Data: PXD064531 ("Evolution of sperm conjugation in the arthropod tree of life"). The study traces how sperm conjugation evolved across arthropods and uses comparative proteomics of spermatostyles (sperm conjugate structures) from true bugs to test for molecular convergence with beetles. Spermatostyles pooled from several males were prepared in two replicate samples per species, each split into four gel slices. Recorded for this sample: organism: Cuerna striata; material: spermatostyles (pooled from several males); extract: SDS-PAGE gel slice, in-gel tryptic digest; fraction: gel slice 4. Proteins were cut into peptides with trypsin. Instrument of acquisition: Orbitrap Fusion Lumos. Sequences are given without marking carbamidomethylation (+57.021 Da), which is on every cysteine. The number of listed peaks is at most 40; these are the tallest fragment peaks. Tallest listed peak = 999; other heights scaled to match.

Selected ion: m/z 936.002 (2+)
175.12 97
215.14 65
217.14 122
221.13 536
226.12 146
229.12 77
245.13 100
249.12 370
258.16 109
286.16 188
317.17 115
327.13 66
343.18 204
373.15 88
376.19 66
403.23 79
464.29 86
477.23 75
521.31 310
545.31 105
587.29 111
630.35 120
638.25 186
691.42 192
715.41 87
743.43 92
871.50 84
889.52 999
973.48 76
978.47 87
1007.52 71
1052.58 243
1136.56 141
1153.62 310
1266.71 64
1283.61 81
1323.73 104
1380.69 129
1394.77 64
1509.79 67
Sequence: TFLDAGLTYPTGLGFGLK 99%
Modified residues: none | Calculated mass: 1869.9877 Da | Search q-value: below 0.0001 | Order taken from the database: T1-F2, P10-T11, G12-L13, F15-K18
What each peak is:
| m/z | ion |
|---|---|
| 215.14 | LT internal |
| 221.13 | a2 |
| 229.12 | LD internal |
| 249.12 | b2 |
| 376.19 | FLD internal |
| 464.29 | y4 |
| 477.23 | b4 |
| 521.31 | y5 |
| 587.29 | b6-H2O |
| 691.42 | y7 |
| 871.50 | y9-H2O |
| 889.52 | y9 |
| 1052.58 | y10 |
| 1153.62 | y11 |
| 1266.71 | y12 |
| 1323.73 | y13 |
| 1394.77 | y14 |
| 1509.79 | y15 |
Probably mixed in: VWGFPFYDDINLANAK, 2+, precursor 935.46. Ions: b2 286.16, b3 343.18, y4 403.23, y10 1136.56, y12 1380.69